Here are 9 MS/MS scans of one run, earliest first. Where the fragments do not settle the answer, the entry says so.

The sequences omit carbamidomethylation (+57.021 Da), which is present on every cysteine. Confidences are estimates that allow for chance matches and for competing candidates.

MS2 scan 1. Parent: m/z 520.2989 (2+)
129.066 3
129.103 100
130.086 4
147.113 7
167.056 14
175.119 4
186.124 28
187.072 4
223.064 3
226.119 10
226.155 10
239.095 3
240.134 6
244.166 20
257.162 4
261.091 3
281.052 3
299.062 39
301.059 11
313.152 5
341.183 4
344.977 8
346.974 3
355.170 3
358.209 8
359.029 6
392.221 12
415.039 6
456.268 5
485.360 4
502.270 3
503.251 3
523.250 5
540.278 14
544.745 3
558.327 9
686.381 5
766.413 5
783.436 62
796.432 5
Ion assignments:
147.113 → y1 +K
244.166 → y2 +P
358.209 → y3 +N
558.327 → y5 +SL
686.381 → y6 +Q
783.436 → y7 +P
392.221 → y7 2+
456.268 → y8 2+ +K
129.066 → b2 +AG
257.162 → b3 +K
796.432 → b8
129.103 → y1-H2O
130.086 → y1-NH3
226.155 → y2-H2O
341.183 → y3-NH3
766.413 → y7-NH3
240.134 → b3-NH3
313.152 → PQS internal
540.278 → PQSLN internal
First choice: AGKPQSLNPK
Chance of being right: 99%
Calculated monoisotopic mass: 1038.5822 Da | Bond coverage: 7 of 9

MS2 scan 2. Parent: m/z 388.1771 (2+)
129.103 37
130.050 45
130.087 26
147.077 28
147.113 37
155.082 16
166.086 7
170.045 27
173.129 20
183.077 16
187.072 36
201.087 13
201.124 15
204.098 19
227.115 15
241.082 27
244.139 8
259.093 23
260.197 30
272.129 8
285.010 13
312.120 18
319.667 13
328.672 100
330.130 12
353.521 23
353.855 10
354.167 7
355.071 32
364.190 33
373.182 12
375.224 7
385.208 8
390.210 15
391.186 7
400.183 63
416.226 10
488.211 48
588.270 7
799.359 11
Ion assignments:
147.077 → y1 +Q
204.098 → y2 +G
201.087 → b2 +EA
330.130 → b3 +E
130.050 → y1-NH3
187.072 → y2-NH3
183.077 → b2-H2O
312.120 → b3-H2O
First choice: EAEELGQ
Chance of being right: 90%
Calculated monoisotopic mass: 774.3396 Da | Bond coverage: 4 of 6

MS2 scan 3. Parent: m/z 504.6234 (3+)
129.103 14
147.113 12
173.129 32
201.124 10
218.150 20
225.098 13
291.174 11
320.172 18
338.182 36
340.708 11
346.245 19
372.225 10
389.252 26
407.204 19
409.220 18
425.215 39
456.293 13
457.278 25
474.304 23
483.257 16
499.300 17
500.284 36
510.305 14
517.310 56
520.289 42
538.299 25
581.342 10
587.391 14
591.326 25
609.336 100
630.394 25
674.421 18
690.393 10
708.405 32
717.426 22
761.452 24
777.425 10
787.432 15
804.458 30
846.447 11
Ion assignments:
147.113 → y1 +K
218.150 → y2 +A
389.252 → y3 +K[+43.0058]
517.310 → y4 +Q
630.394 → y5 +I
717.426 → y6 +S
804.458 → y7 +S
201.124 → b2 +SL
338.182 → b3 +H
425.215 → b4 +S
538.299 → b5 +I
609.336 → b6 +A
708.405 → b7 +V
129.103 → y1-H2O
372.225 → y3-NH3
499.300 → y4-H2O
500.284 → y4-NH3
787.432 → y7-NH3
320.172 → b3-H2O
407.204 → b4-H2O
520.289 → b5-H2O
591.326 → b6-H2O
690.393 → b7-H2O
777.425 → b8-H2O
173.129 → a2
510.305 → a5
581.342 → a6
225.098 → HS internal
409.220 → HSIA internal
First choice: SLHSIAVSSIQK[+43.0058]AK
Chance of being right: 90%
Calculated monoisotopic mass: 1510.8467 Da | Bond coverage: 12 of 13

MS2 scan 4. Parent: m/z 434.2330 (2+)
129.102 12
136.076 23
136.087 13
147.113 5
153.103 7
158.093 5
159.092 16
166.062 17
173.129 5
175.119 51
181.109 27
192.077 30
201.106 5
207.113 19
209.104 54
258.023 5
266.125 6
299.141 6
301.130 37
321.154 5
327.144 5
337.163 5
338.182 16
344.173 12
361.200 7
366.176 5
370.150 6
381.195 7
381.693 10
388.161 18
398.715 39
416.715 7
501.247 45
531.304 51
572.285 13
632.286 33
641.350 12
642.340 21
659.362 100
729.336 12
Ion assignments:
175.119 → y1 +R
361.200 → y2 +W
531.304 → y4 +GL
659.362 → y5 +Q
398.715 → y6 2+ +H
209.104 → b2 +AH
337.163 → b3 +Q
158.093 → y1-NH3
344.173 → y2-NH3
642.340 → y5-NH3
181.109 → a2
266.125 → HQ internal
159.092 → Imm-W
First choice: AHQGLWR
Chance of being right: 99%
Calculated monoisotopic mass: 866.4511 Da | Bond coverage: 5 of 6

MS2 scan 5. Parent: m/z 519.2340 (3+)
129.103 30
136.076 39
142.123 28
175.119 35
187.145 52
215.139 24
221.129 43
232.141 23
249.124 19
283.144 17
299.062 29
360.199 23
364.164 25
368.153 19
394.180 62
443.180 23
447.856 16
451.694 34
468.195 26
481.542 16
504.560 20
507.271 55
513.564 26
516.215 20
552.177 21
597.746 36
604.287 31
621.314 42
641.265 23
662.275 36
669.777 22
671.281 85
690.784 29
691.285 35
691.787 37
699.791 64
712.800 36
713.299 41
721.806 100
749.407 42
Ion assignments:
175.119 → y1 +R
232.141 → y2 +G
360.199 → y3 +Q
507.271 → y4 +F
621.314 → y5 +N
749.407 → y6 +K
516.215 → y8 2+ +E[+37.9469]D
597.746 → y9 2+ +Y
671.281 → y10 2+ +F
447.856 → y10 3+
721.806 → y11 2+ +T
481.542 → y11 3+
215.139 → b2 +IT
468.195 → b7 2+
604.287 → y5-NH3
662.275 → y10-H2O 2+
712.800 → y11-H2O 2+
713.299 → y11-NH3 2+
187.145 → a2
513.564 → precursor-NH3 3+
221.129 → TF-CO internal
249.124 → TF internal
136.076 → Imm-Y
First choice: ITFYEDKNFQGR, carrying a calcium ion in place of two protons (+37.947 Da) at an undetermined site
Chance of being right: 90%

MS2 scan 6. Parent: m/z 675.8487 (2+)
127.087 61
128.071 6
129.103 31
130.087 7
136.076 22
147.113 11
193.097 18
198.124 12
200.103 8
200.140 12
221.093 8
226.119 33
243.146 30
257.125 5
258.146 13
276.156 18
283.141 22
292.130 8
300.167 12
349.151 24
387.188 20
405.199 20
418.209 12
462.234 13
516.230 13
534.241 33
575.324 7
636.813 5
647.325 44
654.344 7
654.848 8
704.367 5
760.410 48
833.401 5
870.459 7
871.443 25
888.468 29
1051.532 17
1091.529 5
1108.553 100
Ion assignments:
147.113 → y1 +K
276.156 → y2 +E
405.199 → y3 +E
534.241 → y4 +E
647.325 → y5 +L
760.410 → y6 +L
888.468 → y7 +Q
1051.532 → y8 +Y
1108.553 → y9 +G
243.146 → b2 +AK[+43.0058]
300.167 → b3 +G
704.367 → b6 +YQL
129.103 → y1-H2O
130.087 → y1-NH3
258.146 → y2-H2O
387.188 → y3-H2O
516.230 → y4-H2O
870.459 → y7-H2O
871.443 → y7-NH3
1091.529 → y9-NH3
226.119 → b2-NH3
283.141 → b3-NH3
193.097 → GY-CO internal
221.093 → GY internal
292.130 → YQ internal
349.151 → GYQ internal
462.234 → GYQL internal
136.076 → Imm-Y
First choice: AK[+43.0058]GYQLLEEEK
Chance of being right: 85%
Calculated monoisotopic mass: 1349.6827 Da | Bond coverage: 9 of 10

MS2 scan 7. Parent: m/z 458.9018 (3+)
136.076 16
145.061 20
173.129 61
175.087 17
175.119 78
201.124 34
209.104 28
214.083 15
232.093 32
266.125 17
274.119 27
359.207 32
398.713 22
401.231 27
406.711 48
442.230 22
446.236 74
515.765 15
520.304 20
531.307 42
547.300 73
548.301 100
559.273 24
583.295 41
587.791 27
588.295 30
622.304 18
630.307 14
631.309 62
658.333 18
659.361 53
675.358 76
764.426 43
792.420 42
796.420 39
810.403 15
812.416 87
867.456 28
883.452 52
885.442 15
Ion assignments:
175.119 → y1 +R
547.300 → y4 +GLW[+15.9949]
675.358 → y5 +Q
812.416 → y6 +H
406.711 → y6 2+
883.452 → y7 +A
442.230 → y7 2+
515.765 → y8 2+ +F
587.791 → y10 2+ +GS
631.309 → y11 2+ +S
201.124 → b2 +LS
658.333 → y5-NH3
622.304 → y11-H2O 2+
173.129 → a2
145.061 → SG internal
209.104 → AH internal
214.083 → SGS-H2O internal
232.093 → SGS internal
266.125 → HQ internal
588.295 → y10 2+ iso1
First choice: LSGSFAHQGLW[+15.9949]R
Chance of being right: 65%

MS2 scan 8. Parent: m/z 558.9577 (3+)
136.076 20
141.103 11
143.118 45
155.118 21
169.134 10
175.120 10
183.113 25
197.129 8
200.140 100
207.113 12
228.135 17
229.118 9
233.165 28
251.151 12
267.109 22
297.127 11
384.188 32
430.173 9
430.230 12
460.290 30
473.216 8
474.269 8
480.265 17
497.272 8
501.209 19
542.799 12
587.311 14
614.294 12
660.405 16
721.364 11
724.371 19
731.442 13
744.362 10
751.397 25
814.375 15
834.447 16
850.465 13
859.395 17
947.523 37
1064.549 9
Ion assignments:
384.188 → y3 +HEV
497.272 → y4 +L
721.364 → y6 +SH
834.447 → y7 +L
947.523 → y8 +I
474.269 → y8 2+
542.799 → y9 2+ +H
724.371 → y12 2+ +AYE
228.135 → b2 +NI
229.118 → y2-H2O
200.140 → a2
430.173 → YEH internal
501.209 → AYEH internal
136.076 → Imm-Y
First choice: NIAYEHILSHLHEV
Chance of being right: 99%
Calculated monoisotopic mass: 1673.8526 Da | Bond coverage: 7 of 13

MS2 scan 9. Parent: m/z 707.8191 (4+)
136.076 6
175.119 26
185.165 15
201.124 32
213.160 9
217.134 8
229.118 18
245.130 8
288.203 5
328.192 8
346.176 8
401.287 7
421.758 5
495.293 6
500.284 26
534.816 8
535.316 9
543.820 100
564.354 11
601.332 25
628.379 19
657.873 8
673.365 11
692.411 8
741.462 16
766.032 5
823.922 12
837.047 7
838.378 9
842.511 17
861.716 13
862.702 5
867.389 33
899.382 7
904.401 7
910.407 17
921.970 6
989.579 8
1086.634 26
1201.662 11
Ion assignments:
175.119 → y1 +R
288.203 → y2 +L
401.287 → y3 +L
564.354 → y4 +Y
692.411 → y5 +Q
766.032 → y17 3+
838.378 → y19 3+ +GC
867.389 → y20 3+ +S
910.407 → y21 3+ +E
229.118 → b2 +VE
201.124 → a2
136.076 → Imm-Y
First choice: VESGCWMLYERPNYQGQQYLLR plus a calcium ion in place of two protons (+37.947 Da), site not determined
Chance of being right: 40%

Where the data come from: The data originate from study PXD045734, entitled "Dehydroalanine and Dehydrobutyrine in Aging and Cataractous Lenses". The biological source of the sample is Homo sapiens. Sample details: material: lens fiber cells; extract: urea-insoluble fraction. The peptides come from proteins digested with trypsin. Data were collected with HCD fragmentation on Q Exactive.